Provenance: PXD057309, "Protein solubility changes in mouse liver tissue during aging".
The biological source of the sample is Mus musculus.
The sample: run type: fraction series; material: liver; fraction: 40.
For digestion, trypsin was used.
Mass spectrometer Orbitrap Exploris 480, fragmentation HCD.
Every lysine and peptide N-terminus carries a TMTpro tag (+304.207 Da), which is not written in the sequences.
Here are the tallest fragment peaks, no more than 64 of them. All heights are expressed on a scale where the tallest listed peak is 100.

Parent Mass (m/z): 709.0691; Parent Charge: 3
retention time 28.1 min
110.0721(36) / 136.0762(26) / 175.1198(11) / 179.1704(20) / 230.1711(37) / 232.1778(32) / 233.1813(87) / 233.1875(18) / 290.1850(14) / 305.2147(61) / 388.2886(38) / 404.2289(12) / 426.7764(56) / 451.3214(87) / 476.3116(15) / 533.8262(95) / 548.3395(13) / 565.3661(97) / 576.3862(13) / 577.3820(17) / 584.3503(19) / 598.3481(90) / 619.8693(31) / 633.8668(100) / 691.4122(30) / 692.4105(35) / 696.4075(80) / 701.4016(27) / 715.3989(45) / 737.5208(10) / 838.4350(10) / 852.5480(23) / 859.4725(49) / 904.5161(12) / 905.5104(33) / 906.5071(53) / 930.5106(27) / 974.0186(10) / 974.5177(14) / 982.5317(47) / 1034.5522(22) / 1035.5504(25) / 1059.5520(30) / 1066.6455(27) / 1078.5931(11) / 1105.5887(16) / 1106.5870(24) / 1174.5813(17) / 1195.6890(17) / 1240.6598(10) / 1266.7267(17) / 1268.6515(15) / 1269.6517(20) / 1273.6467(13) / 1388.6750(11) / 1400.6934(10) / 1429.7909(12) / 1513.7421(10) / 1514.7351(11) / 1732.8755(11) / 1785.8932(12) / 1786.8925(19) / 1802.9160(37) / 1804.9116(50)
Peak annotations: y1 = 451.3214; y2 = 565.3661; y3 = 696.4075; y4 = 859.4725; y5 = 930.5106; y6 = 1059.5520; y7 = 1174.5813; y8 = 1273.6467; y9 = 1388.6750; b1 = 737.5208; b2 = 852.5480; b2++ = 426.7764; b3++ = 476.3116; b4 = 1066.6455; b4++ = 533.8262; b5 = 1195.6890; b5++ = 598.3481; b6 = 1266.7267; b6++ = 633.8668; b7 = 1429.7909; b7++ = 715.3989; y2-NH3 = 548.3395; imm(Y) = 136.0762; cleaved tag = 305.2147
Sequences that fit:
#1 KDVDEAYMNK (99%)
Theoretical neutral mass: 2124.1707 Da; Error: +7.0 ppm; Cleavages seen: 9 of 9; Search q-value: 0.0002; Species: Mus musculus; Measured neutral mass: 2124.185 Da; Order taken from the database: none